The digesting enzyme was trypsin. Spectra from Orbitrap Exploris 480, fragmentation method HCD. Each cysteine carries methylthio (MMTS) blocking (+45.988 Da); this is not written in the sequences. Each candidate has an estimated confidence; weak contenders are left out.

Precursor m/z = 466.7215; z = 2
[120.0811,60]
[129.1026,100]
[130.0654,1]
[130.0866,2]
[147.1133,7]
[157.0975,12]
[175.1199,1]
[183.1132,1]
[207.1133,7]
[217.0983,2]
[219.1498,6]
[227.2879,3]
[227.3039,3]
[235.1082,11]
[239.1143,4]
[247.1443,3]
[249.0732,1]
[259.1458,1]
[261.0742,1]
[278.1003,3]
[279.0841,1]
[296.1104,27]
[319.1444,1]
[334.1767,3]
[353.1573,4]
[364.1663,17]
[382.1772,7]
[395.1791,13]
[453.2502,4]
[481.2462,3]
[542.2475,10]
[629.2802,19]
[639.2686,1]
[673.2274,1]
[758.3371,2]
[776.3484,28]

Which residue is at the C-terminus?
K, that is, lysine.

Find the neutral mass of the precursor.
931.428 Da [(m/z − 1.00728) × 2].

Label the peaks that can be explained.
147.11 = y1 +K, 296.11 = y2 +C, 395.18 = y3 +V, 542.25 = y4 +F, 629.28 = y5 +S, 776.35 = y6 +F, 157.10 = b2 +GV, 130.09 = y1-NH3, 278.10 = y2-H2O, 279.08 = y2-NH3, 758.34 = y6-H2O, 129.10 = a2, 207.11 = FS-CO internal, 217.10 = FS-H2O internal, 219.15 = VF-CO internal, 235.11 = FS internal, 247.14 = VF internal, 249.07 = VC internal, 334.18 = VFS internal, 364.17 = FSF-H2O internal, 382.18 = FSF internal, 481.25 = VFSF internal, 120.08 = F immonium

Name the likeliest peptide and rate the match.
GVFSFVCK
Reliability: 99%

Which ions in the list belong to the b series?
b2.

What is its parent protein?
Large ribosomal subunit protein P3y (RPP3B, Q9LVC9), residues 2 to 9 (shared; other genes: 2).